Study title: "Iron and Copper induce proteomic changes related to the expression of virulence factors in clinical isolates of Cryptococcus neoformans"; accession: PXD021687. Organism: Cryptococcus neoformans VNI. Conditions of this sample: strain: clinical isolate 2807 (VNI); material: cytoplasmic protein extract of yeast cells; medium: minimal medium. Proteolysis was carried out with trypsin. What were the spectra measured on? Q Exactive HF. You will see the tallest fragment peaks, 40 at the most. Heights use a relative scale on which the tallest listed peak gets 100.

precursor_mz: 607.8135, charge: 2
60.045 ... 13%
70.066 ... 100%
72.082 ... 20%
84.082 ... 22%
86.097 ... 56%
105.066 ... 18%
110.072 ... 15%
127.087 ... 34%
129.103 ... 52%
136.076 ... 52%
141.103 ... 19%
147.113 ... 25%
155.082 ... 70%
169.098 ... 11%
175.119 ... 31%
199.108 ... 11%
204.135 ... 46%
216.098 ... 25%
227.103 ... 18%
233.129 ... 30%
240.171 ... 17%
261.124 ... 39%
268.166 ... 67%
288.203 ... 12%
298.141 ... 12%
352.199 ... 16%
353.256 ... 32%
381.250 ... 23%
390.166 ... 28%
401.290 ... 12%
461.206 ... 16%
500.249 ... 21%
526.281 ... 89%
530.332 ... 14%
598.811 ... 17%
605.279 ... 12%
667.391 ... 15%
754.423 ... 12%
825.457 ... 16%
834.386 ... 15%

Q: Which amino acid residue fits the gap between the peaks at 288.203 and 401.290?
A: The separation is 113.087, consistent with leucine or isoleucine (L/I) at residue mass 113.084.

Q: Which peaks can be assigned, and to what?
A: immonium S = 60.05, immonium P = 70.07, immonium L/I = 86.10, immonium H = 110.07, immonium Y = 136.08, y1 = 175.12, int PE-CO = 199.11, int PE = 227.10, a2 = 233.13, b2 = 261.12, y2 = 288.20, int PEA = 298.14, b3 = 390.17, y3 = 401.29, b4 = 461.21, y9(2+) = 526.28, y4 = 530.33, parent-H2O(2+) = 598.81, y5 = 667.39, y6 = 754.42, y7 = 825.46

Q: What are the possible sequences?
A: YPEASHELLR, near certain, 99%
Likely interfering peptide: GPLLTQEEAEK, charge 2, m/z 607.82; its peaks: y1 = 147.11, b2 = 155.08, b3 = 268.17, b4 = 381.25, y5 = 605.28, y7 = 834.39